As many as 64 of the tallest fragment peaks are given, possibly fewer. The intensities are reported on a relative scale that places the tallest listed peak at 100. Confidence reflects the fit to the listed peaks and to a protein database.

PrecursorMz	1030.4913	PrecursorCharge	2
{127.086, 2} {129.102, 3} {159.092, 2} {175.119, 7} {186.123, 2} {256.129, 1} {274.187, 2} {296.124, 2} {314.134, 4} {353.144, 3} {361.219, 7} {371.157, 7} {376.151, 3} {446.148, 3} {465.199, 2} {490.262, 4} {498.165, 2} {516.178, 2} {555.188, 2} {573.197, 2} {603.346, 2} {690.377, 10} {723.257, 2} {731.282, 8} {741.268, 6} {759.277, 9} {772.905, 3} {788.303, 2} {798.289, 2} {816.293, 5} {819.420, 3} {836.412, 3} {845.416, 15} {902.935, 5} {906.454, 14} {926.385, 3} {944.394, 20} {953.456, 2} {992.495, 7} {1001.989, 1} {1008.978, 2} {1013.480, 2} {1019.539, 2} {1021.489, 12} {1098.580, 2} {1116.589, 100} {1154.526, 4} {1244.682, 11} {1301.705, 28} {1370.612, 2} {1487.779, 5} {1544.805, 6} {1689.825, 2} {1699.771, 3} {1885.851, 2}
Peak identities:
m/z 159.09: imm(W)
m/z 175.12: y1
m/z 186.12: int. GK
m/z 274.19: y2
m/z 361.22: y3
m/z 490.26: y4
m/z 498.17: b4-H2O
m/z 516.18: b4
m/z 555.19: b5-H2O
m/z 573.20: b5
m/z 603.35: y5
m/z 690.38: y6
m/z 731.28: a6
m/z 741.27: b6-H2O
m/z 759.28: b6
m/z 772.91: y14 2+
m/z 788.30: a7
m/z 798.29: b7-H2O
m/z 816.29: b7
m/z 819.42: y7
m/z 906.45: y8
m/z 926.39: b8-H2O
m/z 944.39: b8
m/z 1019.54: y9
m/z 1021.49: precursor-H2O 2+
m/z 1098.58: y10-H2O
m/z 1116.59: y10
m/z 1154.53: b10
m/z 1244.68: y11
m/z 1301.71: y12
m/z 1370.61: b12
m/z 1487.78: y13
m/z 1544.81: y14
m/z 1699.77: b15
m/z 1885.85: b17
Peptide: (ac)-PTDC(cam)GWGKPISESLESVR
Chance of being right: 0.99
Runners-up: none
Mods: acetylation on the N-terminus and carbamidomethylation on C4 | Calculated monoisotopic mass: 2058.9681 Da | Explained intensity: 81% | Protein's organism: Homo sapiens

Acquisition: The sample was prepared from Homo sapiens. Fragmentation mode: HCD.